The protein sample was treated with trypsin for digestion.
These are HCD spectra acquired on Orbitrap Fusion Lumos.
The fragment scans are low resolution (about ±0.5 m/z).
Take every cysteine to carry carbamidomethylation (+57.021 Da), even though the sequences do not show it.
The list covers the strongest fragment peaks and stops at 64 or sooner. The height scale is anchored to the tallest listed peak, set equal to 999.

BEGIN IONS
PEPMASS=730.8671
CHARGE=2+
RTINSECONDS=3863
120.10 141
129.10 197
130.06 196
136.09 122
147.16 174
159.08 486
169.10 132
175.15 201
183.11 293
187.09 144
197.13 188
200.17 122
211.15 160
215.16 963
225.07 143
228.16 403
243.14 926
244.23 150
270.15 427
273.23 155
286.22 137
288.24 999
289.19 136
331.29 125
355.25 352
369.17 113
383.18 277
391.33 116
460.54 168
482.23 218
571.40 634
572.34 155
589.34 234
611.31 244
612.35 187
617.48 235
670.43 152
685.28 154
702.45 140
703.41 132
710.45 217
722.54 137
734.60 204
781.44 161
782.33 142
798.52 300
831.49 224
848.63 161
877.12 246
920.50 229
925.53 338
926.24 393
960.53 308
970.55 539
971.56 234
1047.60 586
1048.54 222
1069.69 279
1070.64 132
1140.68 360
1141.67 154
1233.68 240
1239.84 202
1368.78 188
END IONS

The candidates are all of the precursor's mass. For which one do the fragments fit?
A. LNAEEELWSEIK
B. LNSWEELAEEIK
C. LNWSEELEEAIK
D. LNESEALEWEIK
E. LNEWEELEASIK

C, which is LNWSEELEEAIK.

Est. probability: 99%
Assigned peaks: 129.10 y1-18 | 147.16 y1 | 159.08 immonium W | 200.17 a2 | 211.15 b2-17 | 228.16 b2 | 331.29 y3 | 589.34 y5 | 617.48 y10(2+) | 702.45 y6 | 831.49 y7 | 960.53 y8 | 1047.60 y9 | 1048.54 y9 isotope | 1233.68 y10